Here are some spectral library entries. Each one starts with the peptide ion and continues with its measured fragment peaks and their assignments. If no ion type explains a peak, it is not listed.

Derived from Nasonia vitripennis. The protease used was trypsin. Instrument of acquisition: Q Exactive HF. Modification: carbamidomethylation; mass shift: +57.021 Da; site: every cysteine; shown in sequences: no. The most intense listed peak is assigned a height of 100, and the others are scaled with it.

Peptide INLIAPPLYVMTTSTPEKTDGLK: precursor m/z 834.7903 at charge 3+
m/z 989.515, ab 100, label y(18) 2+
m/z 228.134, ab 72, label b(2)
m/z 341.218, ab 44, label b(3)
m/z 1025.031, ab 26, label y(19) 2+
m/z 200.139, ab 18, label a(2)
m/z 412.255, ab 13, label internal NLIA
m/z 1408.696, ab 13, label y(13)
m/z 887.486, ab 11, label y(8)
m/z 1277.662, ab 10, label y(12)
m/z 1507.770, ab 9, label y(14)
m/z 941.490, ab 9, label y(17) 2+ isotope
m/z 317.218, ab 8, label y(3)
m/z 980.509, ab 7, label y(18)-H2O 2+
m/z 1075.569, ab 7, label y(10)
m/z 940.987, ab 7, label y(17) 2+
m/z 570.331, ab 7, label internal PPLYV
m/z 1880.974, ab 6, label y(17)
m/z 211.108, ab 6, label b(2)-NH3
m/z 1081.571, ab 6, label y(20) 2+
m/z 199.180, ab 6, label internal LI-CO
m/z 1176.620, ab 6, label y(11)
m/z 1670.834, ab 6, label y(15)
m/z 227.175, ab 6, label internal LI
m/z 471.261, ab 5, label internal PPLY
m/z 988.528, ab 5, label y(9)
m/z 454.306, ab 4, label b(4)
m/z 308.197, ab 4, label internal PPL
How sure: 99%

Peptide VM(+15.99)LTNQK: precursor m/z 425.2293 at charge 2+
m/z 129.102, ab 100, label y(1)-H2O
m/z 72.081, ab 63, label imm V
m/z 86.097, ab 39, label imm L/I
m/z 84.081, ab 29, label imm K-NH3
m/z 603.345, ab 29, label y(5)
m/z 147.113, ab 26, label y(1)
m/z 74.061, ab 22, label imm T
m/z 393.229, ab 22, label precursor-CH4SO 2+
m/z 247.111, ab 19, label b(2)
m/z 130.087, ab 12, label y(1)-NH3
m/z 84.045, ab 11, label imm Q-NH3
m/z 183.113, ab 6, label b(2)-CH4SO
m/z 343.695, ab 4, label y(6)-CH4SO 2+
m/z 258.145, ab 4, label y(2)-NH3
m/z 375.696, ab 3, label y(6) 2+
m/z 275.171, ab 3, label y(2)
m/z 87.055, ab 3, label imm N
m/z 750.382, ab 3, label y(6)
How sure: 99%

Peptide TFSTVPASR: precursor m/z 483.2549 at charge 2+
m/z 221.128, ab 100, label a(2)
m/z 717.388, ab 62, label y(7)
m/z 70.066, ab 55, label imm P
m/z 430.237, ab 48, label y(4)
m/z 120.081, ab 39, label imm F
m/z 72.081, ab 33, label imm V
m/z 175.119, ab 28, label y(1)
m/z 74.061, ab 27, label a(1)
m/z 249.122, ab 23, label b(2)
m/z 630.359, ab 13, label y(6)
m/z 529.305, ab 7, label y(5)
How sure: 99%

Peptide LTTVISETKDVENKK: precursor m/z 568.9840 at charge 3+
m/z 129.102, ab 100, label y(1)-H2O
m/z 745.904, ab 93, label y(13) 2+
m/z 147.112, ab 73, label y(1)
m/z 187.144, ab 59, label a(2)
m/z 215.138, ab 55, label b(2)
m/z 645.849, ab 52, label y(11) 2+
m/z 796.426, ab 37, label y(14) 2+
m/z 589.304, ab 37, label y(10) 2+
m/z 130.086, ab 35, label y(1)-NH3
m/z 197.128, ab 23, label b(2)-H2O
m/z 1177.609, ab 14, label y(10)
m/z 298.176, ab 12, label b(3)-H2O
m/z 695.388, ab 10, label y(12) 2+
m/z 275.207, ab 9, label y(2)
m/z 732.390, ab 9, label y(6)
m/z 1290.670, ab 8, label y(11)
m/z 481.265, ab 8, label y(8) 2+
How sure: 99%

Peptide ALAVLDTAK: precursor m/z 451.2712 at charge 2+
m/z 157.133, ab 100, label a(2)
m/z 86.097, ab 89, label imm L/I
m/z 185.128, ab 47, label b(2)
m/z 129.102, ab 37, label y(1)-H2O
m/z 717.412, ab 37, label y(7)
m/z 84.081, ab 26, label imm K-NH3
m/z 72.081, ab 20, label imm V
m/z 547.308, ab 20, label y(5)
m/z 147.113, ab 15, label y(1)
m/z 646.377, ab 14, label y(6)
m/z 143.117, ab 14, label internal AV-CO
m/z 256.165, ab 13, label b(3)
m/z 130.086, ab 10, label y(1)-NH3
m/z 319.197, ab 9, label y(3)
m/z 434.221, ab 9, label y(4)
m/z 171.113, ab 8, label internal AV
m/z 218.149, ab 5, label y(2)
m/z 201.123, ab 5, label y(2)-NH3
m/z 330.165, ab 4, label internal LDT
m/z 185.164, ab 2, label internal VL-CO
m/z 74.061, ab 2, label imm T
m/z 284.198, ab 2, label internal LAV
m/z 217.082, ab 2, label internal DT
m/z 200.139, ab 2, label y(2)-H2O
m/z 213.159, ab 2, label internal VL
m/z 101.108, ab 2, label imm K
m/z 88.040, ab 1, label imm D
How sure: 99%